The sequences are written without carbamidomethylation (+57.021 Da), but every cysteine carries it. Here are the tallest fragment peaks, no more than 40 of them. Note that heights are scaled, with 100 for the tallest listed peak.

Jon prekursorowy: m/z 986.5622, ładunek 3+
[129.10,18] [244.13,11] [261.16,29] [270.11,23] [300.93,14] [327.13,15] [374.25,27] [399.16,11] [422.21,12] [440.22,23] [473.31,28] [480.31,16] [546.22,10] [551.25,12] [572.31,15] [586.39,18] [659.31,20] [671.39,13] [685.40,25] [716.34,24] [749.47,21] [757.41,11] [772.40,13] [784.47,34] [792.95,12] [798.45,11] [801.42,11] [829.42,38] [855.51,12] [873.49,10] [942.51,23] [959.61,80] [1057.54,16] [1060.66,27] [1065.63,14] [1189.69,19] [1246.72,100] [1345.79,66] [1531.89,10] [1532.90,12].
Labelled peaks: {"y2 +NK": 261.16, "y3 +I": 374.25, "y4 +V": 473.31, "y6 +YL": 749.47, "y8 +PI": 959.61, "y8++": 480.31, "y9 +T": 1060.66, "y10 +E": 1189.69, "y11 +G": 1246.72, "y12 +V": 1345.79, "y14 +SV": 1531.89, "b5": 440.22, "b7 +EF": 716.34, "b8 +I": 829.42, "b9 +I": 942.51, "b10 +D": 1057.54, "b14++": 757.41, "y1-H2O": 129.10, "y2-NH3": 244.13, "b5-H2O": 422.21, "b6-H2O": 551.25, "a8": 801.42, "internal-PGD": 270.11, "internal-GPGD": 327.13, "internal-PGDE": 399.16, "internal-PGDEF": 546.22, "y14 13C": 1532.90}
Putative peptide: LGPGDEFIIDKLQSVVGETPIYLVINK
How sure: 0.99
PTMs: none
Monoisotopic mass: 2956.6161 Da
Error: +16.4 ppm
Cleavages seen: 16 of 26
Protein's organism: Brochothrix thermosphacta
Observed mass: 2956.665 Da
Residues whose order the peaks leave open: L1-D5, E6-F7, K11-Q13, P20-I21, Y22-L23, N26-K27

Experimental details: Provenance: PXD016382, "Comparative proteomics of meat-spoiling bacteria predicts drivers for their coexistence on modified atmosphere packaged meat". Recorded for this sample: material: bacterial cells; medium: meat simulation medium; time: exponential growth phase. The digest was prepared with trypsin. Acquisition: HCD on Q Exactive HF-X.